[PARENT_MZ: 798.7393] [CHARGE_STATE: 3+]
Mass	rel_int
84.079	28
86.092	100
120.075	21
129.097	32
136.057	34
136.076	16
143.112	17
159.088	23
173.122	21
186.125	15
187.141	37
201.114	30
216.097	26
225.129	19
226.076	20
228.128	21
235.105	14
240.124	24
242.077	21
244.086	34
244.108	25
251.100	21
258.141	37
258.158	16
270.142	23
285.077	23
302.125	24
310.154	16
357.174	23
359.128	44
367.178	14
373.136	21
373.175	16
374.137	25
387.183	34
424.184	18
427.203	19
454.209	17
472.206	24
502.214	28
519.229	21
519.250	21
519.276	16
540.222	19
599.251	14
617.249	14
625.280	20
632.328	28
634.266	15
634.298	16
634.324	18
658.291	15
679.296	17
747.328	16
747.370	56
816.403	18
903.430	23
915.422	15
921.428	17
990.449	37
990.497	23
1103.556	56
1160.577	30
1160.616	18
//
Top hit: KNEFDLSSVTIGLGWDINEEK 90%
Modifications: none
Molecular formula: C106H164N26O37
Precursor mass error: +8.8 ppm
Intensity explained: 29%
Bonds covered: 7 of 20
What each peak is:
- y5, 632.328
- y8, 990.449
- y9, 1103.556
- y10, 1160.577
- b4, 519.250
- b6, 747.370
- b8, 921.428
- y2-H2O, 258.141
- y3-H2O, 387.183
- y4-NH3, 502.214
- y7-H2O, 915.422
- b5-NH3, 617.249
- b7-H2O, 816.403
- b8-H2O, 903.430
- internal NEE, 373.136
- internal DINE, 472.206

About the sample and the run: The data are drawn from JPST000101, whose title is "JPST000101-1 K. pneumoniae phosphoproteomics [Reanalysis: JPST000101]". The sample was prepared from Klebsiella pneumoniae. Recorded for this sample: extract: phosphopeptide enrichment. Digest: trypsin. These spectra were measured on TripleTOF 5600.